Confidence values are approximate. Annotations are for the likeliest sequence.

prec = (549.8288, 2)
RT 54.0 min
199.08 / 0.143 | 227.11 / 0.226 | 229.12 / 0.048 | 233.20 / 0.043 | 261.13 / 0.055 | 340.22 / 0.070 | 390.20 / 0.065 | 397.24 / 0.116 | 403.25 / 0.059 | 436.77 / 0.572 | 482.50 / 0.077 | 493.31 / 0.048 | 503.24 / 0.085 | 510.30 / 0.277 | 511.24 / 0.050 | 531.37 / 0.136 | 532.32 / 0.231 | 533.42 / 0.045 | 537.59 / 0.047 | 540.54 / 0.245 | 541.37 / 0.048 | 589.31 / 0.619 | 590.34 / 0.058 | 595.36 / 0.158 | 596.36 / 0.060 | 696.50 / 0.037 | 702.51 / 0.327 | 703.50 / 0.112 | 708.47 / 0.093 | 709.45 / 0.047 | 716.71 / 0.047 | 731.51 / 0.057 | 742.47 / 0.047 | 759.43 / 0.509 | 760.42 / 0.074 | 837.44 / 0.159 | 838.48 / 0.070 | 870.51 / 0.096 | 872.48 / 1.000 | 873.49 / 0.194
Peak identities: y3 +IDR = 403.25, y4 +E = 532.32, y5 +G = 589.31, y6 +L = 702.51, y7 +G = 759.43, y8 +I = 872.48, y8^2 = 436.77, b2 +II = 227.11, b3 +I = 340.22, b4 +G = 397.24, b5 +L = 510.30, b7 +GE = 696.50, a2 = 199.08, b5 iso1 = 511.24, y4 iso1 = 533.42, y5 iso1 = 590.34, y6 iso1 = 703.50, y7 iso1 = 760.42, y8 iso1 = 873.49
Assignment: IIIGLGEIDR (confident, 99%)
Molecular formula: C49H87N13O15; Calculated monoisotopic mass: 1097.6445 Da; Error: -1.3 ppm; Observed mass: 1097.643 Da

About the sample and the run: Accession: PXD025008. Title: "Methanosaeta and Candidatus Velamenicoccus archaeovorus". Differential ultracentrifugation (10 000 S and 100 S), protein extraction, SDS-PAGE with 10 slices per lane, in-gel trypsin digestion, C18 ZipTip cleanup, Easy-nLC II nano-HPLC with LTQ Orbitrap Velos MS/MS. Conditions of this sample: run type: fraction series; organism: Methanosaeta and Candidatus Velamenicoccus archaeovorus (enrichment culture); material: cells; medium: methanogenic medium with limonene as carbon source; extract: 10 000 S pellet (10kS cells); fraction: gel slice 01. Proteolytic enzyme: trypsin. MS2 spectra: CID, acquired on LTQ Orbitrap Velos. Fragment tolerance: 0.5 m/z.